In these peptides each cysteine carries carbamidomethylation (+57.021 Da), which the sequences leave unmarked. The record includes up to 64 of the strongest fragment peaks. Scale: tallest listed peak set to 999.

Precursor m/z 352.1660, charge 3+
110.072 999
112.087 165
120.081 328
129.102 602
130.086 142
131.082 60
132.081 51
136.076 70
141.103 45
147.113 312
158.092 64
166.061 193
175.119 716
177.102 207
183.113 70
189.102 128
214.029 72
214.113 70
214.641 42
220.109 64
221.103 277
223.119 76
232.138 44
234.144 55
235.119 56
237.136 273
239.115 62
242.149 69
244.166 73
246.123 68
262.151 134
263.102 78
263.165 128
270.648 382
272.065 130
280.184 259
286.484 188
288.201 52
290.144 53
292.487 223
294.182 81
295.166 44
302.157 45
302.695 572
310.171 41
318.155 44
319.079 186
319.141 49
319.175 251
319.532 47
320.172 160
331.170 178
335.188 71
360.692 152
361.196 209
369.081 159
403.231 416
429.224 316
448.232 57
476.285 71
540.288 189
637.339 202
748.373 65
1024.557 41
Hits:
1. VHT[Phospho]PHLDR [99%]
Elemental formula: C42H68N15O15P | Calculated monoisotopic mass: 1053.4757 Da | Bond coverage: 7 of 7 | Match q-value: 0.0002 | Protein match: Hepatocyte growth factor receptor (MET, P08581) | Taxon: Homo sapiens
Annotated peaks: 175.119 -> y1 | 290.144 -> y2 | 403.231 -> y3 | 540.288 -> y4 | 270.648 -> y4(2+) | 637.339 -> y5 | 319.175 -> y5(2+) | 319.141 -> y7(3+) | 237.136 -> b2 | 158.092 -> y1-NH3 | 310.171 -> y5-H2O(2+) | 360.692 -> y6-H3PO4(2+) | 429.224 -> y7-H3PO4(2+) | 320.172 -> b3-H3PO4 | 110.072 -> H immonium | 112.087 -> R-NH3 immonium

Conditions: Taxonomy: Homo sapiens. Sample conditions: health: multiple myeloma; strain: AMO-1; extract: phosphopeptide enrichment (Fe3+-IMAC). The digestion used trypsin. The instrument was Q Exactive Plus, and the fragmentation method was HCD.